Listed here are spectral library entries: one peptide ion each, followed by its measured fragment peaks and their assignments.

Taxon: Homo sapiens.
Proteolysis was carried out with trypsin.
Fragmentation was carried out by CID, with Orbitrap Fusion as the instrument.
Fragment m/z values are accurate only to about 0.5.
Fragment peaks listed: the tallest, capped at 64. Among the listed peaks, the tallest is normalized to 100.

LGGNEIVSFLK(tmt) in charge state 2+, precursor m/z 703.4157
230.2 10
360.2 7
361.2 7
376.2 50 y(1)+
454.2 7 b(5)-NH3+
471.2 7 b(5)+
489.3 37 y(2)+
490.3 7 y(2)+ M+1
491.0 7
539.1 7
549.3 8
567.2 17 b(6)-NH3+
570.3 8
584.2 18 b(6)+
621.2 16
622.2 8
631.1 7
636.4 28 y(3)+
638.1 8
659.4 7
665.4 17 b(7)-H2O+
666.3 26 b(7)-NH3+
667.0 7
674.1 17
675.3 12
682.7 8
683.3 30 b(7)+
685.7 21
688.3 8
691.6 19
694.9 18
696.0 10
697.6 9
722.5 10
723.4 100 y(4)+
724.4 14 y(4)+ M+1
736.6 16
737.7 10
742.5 8
743.9 9
758.1 8
768.6 8
770.1 13
784.4 10
785.4 11
788.4 9
806.9 7
807.7 7
821.8 6
822.5 69 y(5)+
823.5 7 y(5)+ M+1
824.9 9
882.1 8
899.3 9
900.4 7
917.3 13 b(9)+
918.3 8 b(9)+ M+1
935.5 16 y(6)+
1013.4 7 b(10)-NH3+
1030.5 21 b(10)+
1031.5 6 b(10)+ M+1
1064.8 7
1248.6 8
1250.4 7
Assignment confidence: 99%